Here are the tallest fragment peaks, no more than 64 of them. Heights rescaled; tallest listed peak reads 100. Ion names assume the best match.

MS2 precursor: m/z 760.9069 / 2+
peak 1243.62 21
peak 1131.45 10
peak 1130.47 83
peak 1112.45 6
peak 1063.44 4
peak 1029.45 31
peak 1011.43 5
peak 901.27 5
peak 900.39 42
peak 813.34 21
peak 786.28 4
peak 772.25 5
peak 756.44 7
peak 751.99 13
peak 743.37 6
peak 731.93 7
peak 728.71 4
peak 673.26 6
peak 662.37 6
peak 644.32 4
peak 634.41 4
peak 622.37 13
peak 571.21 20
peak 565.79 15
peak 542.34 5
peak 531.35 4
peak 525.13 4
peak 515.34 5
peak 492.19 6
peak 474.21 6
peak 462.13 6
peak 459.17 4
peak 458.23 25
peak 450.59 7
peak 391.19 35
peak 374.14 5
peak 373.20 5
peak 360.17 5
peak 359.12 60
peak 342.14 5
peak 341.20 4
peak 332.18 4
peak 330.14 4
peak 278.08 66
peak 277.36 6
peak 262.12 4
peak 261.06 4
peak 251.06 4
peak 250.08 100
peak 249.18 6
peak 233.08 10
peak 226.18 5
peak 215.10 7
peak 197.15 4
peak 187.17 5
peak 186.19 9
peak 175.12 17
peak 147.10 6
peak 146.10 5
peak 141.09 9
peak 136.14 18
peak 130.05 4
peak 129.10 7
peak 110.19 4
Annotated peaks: imm. Y (136.14), y(1) (175.12), a(2) (250.08), b(2)-17 (261.06), y(2) (262.12), b(2) (278.08), y(3)-18 (341.20), y(3)-17 (342.14), y(3) (359.12), y(3) isotope (360.17), b(3)-18 (373.20), b(3)-17 (374.14), b(3) (391.19), y(4) (458.23), y(4) isotope (459.17), b(4)-18 (474.21), b(4) (492.19), y(9)(2+) (515.34), y(10)(2+) (565.79), y(5) (571.21), y(11)(2+) (622.37), parent-18(2+) (751.99), y(6) (756.44), y(7) (813.34), y(8) (900.39), y(8) isotope (901.27), y(9)-18 (1011.43), y(9) (1029.45), b(9) (1063.44), y(10)-18 (1112.45), y(10) (1130.47), y(10) isotope (1131.45), y(11) (1243.62)
Candidates, best first:
  NYITESGK[Carbamidomethyl]IVPSR [fairly confident]
Mods: carbamidomethylation on K8 | Molecular formula: C66H109N19O22 | Mass error: -0.1 ppm | Share of listed intensity explained: 80% | Bond coverage: 11 of 12 | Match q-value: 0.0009 | Observed mass: 1519.799 Da | Order not fixed by the main ion series: N1-Y2

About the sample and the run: Derived from Salmonella phage SPN3US. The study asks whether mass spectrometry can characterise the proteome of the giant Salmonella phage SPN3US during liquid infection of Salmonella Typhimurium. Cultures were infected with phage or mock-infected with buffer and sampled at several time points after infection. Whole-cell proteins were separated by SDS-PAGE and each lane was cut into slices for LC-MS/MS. Sample conditions: material: cells; medium: M9CA medium with glucose. The proteins had been digested by trypsin. The mass spectrometer was Orbitrap Fusion Lumos. Low-resolution MS/MS; allow 0.5 m/z on fragment masses.